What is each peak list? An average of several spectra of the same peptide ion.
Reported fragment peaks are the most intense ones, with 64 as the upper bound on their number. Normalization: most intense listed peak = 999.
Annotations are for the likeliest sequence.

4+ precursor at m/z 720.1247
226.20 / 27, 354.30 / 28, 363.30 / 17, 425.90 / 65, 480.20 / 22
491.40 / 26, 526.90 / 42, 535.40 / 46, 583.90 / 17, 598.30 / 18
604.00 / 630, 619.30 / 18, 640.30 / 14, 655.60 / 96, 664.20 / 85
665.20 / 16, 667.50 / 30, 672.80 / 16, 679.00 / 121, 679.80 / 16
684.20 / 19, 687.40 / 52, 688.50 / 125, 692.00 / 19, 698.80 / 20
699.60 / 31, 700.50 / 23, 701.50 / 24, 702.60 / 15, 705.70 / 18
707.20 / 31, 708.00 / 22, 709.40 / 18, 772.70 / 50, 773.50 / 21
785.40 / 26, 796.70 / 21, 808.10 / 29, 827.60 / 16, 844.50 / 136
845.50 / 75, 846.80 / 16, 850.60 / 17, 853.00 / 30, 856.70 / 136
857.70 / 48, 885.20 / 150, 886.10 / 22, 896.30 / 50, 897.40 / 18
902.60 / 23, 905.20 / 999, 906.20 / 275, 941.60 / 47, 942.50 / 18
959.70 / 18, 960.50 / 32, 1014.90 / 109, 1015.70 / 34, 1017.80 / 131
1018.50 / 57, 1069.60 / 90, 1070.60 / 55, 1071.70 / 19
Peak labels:
| m/z | ion |
|---|---|
| 425.90 | y7^2 |
| 655.60 | y11^2 |
| 772.70 | y13^2 |
| 808.10 | y14^2 |
| 856.70 | y15^2 |
| 905.20 | y16^2 |
| 604.00 | y16^3 |
| 1017.80 | y18^2 |
| 679.00 | y18^3 |
| 885.20 | y24^3 |
| 226.20 | b2 |
| 491.40 | b5 |
| 844.50 | b8 |
| 941.60 | b9 |
| 1069.60 | b10 |
| 535.40 | b10^2 |
| 1014.90 | b19^2 |
| 688.50 | a7 |
| 845.50 | b8+i |
| 942.50 | b9+i |
| 1070.60 | b10+i |
Leading candidate: KPPPAPQQPQPPAPHPPQHPQNQAHR (strong)
Modifications: none; Chemical formula: C128H193N43O34; Calculated monoisotopic mass: 2876.4695 Da; Order taken from the database: K1-P2, P3-A5, P6-Q8, P14-H15, P16-H19, P20-R26

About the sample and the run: The sample was prepared from Rattus norvegicus. Spectra were acquired by CID fragmentation. Fragments were measured at unit resolution, so match them within 0.5 m/z.